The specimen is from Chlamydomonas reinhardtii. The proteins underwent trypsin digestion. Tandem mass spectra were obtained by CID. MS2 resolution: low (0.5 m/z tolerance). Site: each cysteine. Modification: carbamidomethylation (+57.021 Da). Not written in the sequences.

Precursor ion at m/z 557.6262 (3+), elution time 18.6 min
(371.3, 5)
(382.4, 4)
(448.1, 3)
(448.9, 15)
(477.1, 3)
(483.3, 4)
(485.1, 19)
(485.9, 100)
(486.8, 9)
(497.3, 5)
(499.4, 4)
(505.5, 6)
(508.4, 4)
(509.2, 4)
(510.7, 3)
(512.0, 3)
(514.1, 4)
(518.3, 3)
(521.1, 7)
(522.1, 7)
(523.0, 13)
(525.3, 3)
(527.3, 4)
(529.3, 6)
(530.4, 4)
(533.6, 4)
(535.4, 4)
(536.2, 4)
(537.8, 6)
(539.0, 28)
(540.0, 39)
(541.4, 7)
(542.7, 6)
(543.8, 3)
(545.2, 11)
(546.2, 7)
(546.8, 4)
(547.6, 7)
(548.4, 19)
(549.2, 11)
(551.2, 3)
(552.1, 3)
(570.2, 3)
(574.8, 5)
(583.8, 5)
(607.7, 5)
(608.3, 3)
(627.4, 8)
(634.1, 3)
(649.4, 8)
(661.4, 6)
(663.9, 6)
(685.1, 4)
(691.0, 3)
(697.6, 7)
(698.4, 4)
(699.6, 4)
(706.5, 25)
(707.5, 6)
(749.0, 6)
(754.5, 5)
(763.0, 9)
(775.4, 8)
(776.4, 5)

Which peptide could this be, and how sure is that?
#1 RVDKAGPGDNVGMNIK (confidence 0.99)

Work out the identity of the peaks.
706.5 (b14²⁺), 448.9 (b9²⁺), 523.0 (y10²⁺), 763.0 (b15²⁺), 775.4 (y7), 649.4 (b13²⁺), 627.4 (b6), 661.4 (y6), 371.3 (b3), 776.4 (y7+i)

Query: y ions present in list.
y6, y7 and y10.

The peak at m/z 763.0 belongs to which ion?
The peak at m/z 763.0 is the ion b15²⁺, which here means the first 15 residues (RVDKAGPGDNVGMNI), charge 2+.

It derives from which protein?
Elongation factor Tu, chloroplastic (CHLRE_12g498600v5, A0A2K3D3E1), residues 355 to 370; the same sequence is also encoded elsewhere (other genes: 1).